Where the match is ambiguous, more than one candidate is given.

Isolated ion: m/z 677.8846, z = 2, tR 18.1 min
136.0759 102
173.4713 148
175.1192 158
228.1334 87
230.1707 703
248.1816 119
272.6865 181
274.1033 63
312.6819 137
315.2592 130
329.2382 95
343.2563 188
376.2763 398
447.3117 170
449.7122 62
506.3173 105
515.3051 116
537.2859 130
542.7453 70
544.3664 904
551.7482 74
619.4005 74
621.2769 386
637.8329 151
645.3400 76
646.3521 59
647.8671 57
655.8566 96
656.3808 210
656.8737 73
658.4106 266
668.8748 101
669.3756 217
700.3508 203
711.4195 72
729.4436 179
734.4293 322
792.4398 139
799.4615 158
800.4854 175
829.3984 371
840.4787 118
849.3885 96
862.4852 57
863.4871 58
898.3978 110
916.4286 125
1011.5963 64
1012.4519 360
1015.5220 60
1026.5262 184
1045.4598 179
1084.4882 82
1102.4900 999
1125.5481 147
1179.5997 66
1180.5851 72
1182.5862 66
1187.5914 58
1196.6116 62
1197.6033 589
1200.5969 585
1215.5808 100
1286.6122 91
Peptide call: [+229.1629]-VADEFTSK[+229.1629]
Confidence: 0.90
Lower-ranked matches: nothing close
Mods: a TMT 6/10/11-plex tag on the N-terminus and a TMT 6/10/11-plex tag on K8; Monoisotopic mass: 1353.7546 Da; Precursor mass error: +0.1 ppm; Intensity explained: 17%; Protein: Uncharacterized protein (CHLRE_04g225850v5, A8IT73); Protein positions: 82-89; Residues whose order the peaks leave open: A2-D3, F5-S7
Assigned peaks:
m/z 230.17: tag ion
m/z 329.24: b1
m/z 376.28: y1
m/z 515.31: b3
m/z 668.87: prec-18(2+)
m/z 669.38: prec-17(2+)
m/z 711.42: y4
m/z 840.48: y5
m/z 1026.53: y7

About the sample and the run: The sample comes from Chlamydomonas reinhardtii. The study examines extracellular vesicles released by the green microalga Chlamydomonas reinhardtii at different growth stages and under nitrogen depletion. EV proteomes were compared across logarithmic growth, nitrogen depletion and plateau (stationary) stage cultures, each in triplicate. Recorded for this sample: material: extracellular vesicles from culture medium. Cleavage enzyme: trypsin. The measurements used Orbitrap Fusion as the mass spectrometer and HCD for fragmentation.